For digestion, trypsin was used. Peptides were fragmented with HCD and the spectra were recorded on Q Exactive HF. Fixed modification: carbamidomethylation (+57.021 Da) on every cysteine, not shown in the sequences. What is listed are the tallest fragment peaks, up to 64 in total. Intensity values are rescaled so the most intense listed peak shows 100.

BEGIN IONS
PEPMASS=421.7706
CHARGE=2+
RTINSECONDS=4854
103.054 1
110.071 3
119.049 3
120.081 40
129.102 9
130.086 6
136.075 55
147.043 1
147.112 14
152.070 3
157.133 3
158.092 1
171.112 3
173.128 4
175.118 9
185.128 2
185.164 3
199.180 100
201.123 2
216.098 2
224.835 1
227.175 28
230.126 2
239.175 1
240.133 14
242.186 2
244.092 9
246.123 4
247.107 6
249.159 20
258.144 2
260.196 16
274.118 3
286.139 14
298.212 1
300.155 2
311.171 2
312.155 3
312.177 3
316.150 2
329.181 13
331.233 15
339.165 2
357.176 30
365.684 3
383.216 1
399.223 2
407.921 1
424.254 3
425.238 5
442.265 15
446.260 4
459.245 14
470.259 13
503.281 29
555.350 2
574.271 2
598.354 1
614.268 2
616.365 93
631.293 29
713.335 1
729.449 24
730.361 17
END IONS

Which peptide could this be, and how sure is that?
LLLGDALK
Confidence: 0.99
Close rivals: none in contention

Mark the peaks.
y1 147.11 | y2 260.20 | y3 331.23 | y4 446.26 | y5 503.28 | y6 616.37 | y7 729.45 | b2 227.18 | y1-H2O 129.10 | y1-NH3 130.09 | y2-H2O 242.19 | y6-H2O 598.35 | a2 199.18 | int AL-CO 157.13 | int LG 171.11 | int AL 185.13 | int GDA 244.09 | int LGD 286.14 | int DAL 300.16 | int LGDA 357.18 | int LLGD 399.22
Probable second peptide in the scan: YIGSLVGDFHR (3+, m/z 421.89): y1 175.12 | y2 312.18 | y3 459.25 | y4 574.27 | y5 631.29 | y6 730.36